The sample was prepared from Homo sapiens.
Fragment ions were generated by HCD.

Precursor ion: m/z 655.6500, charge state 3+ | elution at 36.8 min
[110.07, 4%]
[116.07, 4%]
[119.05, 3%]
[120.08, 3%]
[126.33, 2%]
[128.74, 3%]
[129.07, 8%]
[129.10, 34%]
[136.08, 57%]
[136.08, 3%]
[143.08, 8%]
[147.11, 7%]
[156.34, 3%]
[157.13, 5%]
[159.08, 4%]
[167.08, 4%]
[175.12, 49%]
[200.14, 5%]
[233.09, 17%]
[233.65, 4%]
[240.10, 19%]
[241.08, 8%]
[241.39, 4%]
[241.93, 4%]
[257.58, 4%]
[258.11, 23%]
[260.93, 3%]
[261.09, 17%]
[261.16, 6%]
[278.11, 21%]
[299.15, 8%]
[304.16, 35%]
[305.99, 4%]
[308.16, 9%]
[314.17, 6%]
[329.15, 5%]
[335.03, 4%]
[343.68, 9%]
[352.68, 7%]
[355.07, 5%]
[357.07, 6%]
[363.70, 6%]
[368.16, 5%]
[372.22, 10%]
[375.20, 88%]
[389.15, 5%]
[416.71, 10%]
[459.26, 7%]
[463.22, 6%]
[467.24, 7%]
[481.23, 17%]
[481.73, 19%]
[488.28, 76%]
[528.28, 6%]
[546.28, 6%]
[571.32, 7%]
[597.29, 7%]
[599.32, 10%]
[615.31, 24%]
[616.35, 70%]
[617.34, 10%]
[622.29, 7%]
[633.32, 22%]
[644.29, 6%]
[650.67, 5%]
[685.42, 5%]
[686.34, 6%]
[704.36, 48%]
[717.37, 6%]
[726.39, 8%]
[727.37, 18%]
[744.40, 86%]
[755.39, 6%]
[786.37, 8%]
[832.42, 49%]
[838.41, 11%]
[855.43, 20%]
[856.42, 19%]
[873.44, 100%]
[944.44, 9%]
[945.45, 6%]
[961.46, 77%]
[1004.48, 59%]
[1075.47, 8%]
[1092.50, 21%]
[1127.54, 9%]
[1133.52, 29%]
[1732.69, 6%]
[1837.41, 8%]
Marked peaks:
| m/z | ion |
|---|---|
| 175.12 | y(1) |
| 304.16 | y(2) |
| 375.20 | y(3) |
| 488.28 | y(4) |
| 616.35 | y(5) |
| 744.40 | y(6) |
| 873.44 | y(7) |
| 1004.48 | y(8) |
| 1133.52 | y(9) |
| 200.14 | b(2) |
| 372.22 | b(4) |
| 459.26 | b(5) |
| 546.28 | b(6) |
| 633.32 | b(7) |
| 704.36 | b(8) |
| 352.68 | b(8)(2+) |
| 832.42 | b(9) |
| 416.71 | b(9)(2+) |
| 961.46 | b(10) |
| 481.23 | b(10)(2+) |
| 1092.50 | b(11) |
| 599.32 | y(5)-17 |
| 726.39 | y(6)-18 |
| 727.37 | y(6)-17 |
| 363.70 | y(6)-18(2+) |
| 855.43 | y(7)-18 |
| 856.42 | y(7)-17 |
| 622.29 | y(10)-18(2+) |
| 528.28 | b(6)-18 |
| 615.31 | b(7)-18 |
| 308.16 | b(7)-18(2+) |
| 686.34 | b(8)-18 |
| 343.68 | b(8)-18(2+) |
| 944.44 | b(10)-17 |
| 1075.47 | b(11)-17 |
| 159.08 | int AS |
| 240.10 | int QE-18 |
| 258.11 | int QE |
| 314.17 | int LAE |
| 329.15 | int AQE |
| 389.15 | int QEM |
| 481.73 | b(10)(2+) isotope |
Suggested sequence: KATASSSAQEMEQQLAER, 99%
Modifications: none | Elemental formula: C78H133N25O32S | Calculated monoisotopic mass: 1963.9269 Da | Bonds covered: 15 of 17 | Species: Homo sapiens | Order taken from the database: K1-A2, T3-A4